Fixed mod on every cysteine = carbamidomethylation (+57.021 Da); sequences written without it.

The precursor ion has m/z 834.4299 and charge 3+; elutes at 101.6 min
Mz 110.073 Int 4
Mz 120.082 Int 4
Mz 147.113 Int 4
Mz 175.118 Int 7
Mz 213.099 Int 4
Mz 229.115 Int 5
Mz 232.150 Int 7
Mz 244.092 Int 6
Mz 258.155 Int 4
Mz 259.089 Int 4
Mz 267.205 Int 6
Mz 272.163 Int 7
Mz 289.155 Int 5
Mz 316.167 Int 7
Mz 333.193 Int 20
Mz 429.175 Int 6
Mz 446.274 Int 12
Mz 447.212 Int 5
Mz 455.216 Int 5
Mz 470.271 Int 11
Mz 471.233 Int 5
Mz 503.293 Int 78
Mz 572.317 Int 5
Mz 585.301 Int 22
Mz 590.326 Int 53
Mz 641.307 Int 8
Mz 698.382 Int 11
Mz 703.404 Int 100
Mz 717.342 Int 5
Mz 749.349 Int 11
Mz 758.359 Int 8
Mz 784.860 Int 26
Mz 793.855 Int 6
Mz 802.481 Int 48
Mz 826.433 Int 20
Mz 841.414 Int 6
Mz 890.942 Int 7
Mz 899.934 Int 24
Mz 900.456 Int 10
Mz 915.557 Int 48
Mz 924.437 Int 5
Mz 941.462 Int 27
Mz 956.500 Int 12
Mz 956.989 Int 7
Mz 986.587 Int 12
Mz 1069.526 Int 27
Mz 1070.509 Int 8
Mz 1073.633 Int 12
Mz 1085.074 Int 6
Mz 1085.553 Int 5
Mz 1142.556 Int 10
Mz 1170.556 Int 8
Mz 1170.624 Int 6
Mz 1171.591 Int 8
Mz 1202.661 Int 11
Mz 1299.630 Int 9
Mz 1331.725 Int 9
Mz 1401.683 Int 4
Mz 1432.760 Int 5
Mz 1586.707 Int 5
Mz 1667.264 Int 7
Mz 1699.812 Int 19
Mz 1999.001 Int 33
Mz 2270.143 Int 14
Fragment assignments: [(703.404, "y7"), (503.293, "y5"), (590.326, "y6"), (802.481, "y8"), (915.557, "y9"), (1999.001, "b18"), (941.462, "b8"), (1069.526, "b9"), (784.860, "b14-H2O++"), (899.934, "b16++"), (585.301, "b5"), (826.433, "b7"), (333.193, "y3"), (1699.812, "b15"), (2270.143, "b21"), (1073.633, "y11"), (956.500, "b17++"), (986.587, "y10"), (446.274, "y4"), (698.382, "b6"), (749.349, "b13-H2O++"), (470.271, "b4"), (1202.661, "y12"), (1299.630, "b11"), (1331.725, "y13"), (1170.556, "b10"), (641.307, "b11-H2O++"), (758.359, "b13++"), (272.163, "internal SAL"), (316.167, "y3-NH3"), (175.118, "y1"), (890.942, "b16-H2O++"), (841.414, "b15-H2O++"), (793.855, "b14++"), (1085.074, "b20++"), (244.092, "internal QD"), (924.437, "b8-NH3"), (1432.760, "y14"), (229.115, "internal DL"), (1586.707, "b14"), (471.233, "b8++"), (572.317, "y6-H2O")]
Proposed sequence: RIAEDLQDQTEESALVISGITGR (99%)
Modified residues: none
Error: -3.6 ppm
Bonds covered: 19 of 22
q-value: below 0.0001
Precursor neutral mass: 2500.268 Da

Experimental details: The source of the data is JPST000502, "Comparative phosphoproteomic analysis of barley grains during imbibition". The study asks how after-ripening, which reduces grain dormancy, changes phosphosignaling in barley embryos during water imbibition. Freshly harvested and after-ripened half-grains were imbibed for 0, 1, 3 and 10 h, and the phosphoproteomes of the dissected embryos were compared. The sample: organism: Hordeum vulgare; strain: Golden Promise; material: embryo; extract: phosphopeptide enrichment (HAMMOC, titania). Digested with trypsin. For these measurements the instrument was TripleTOF 5600.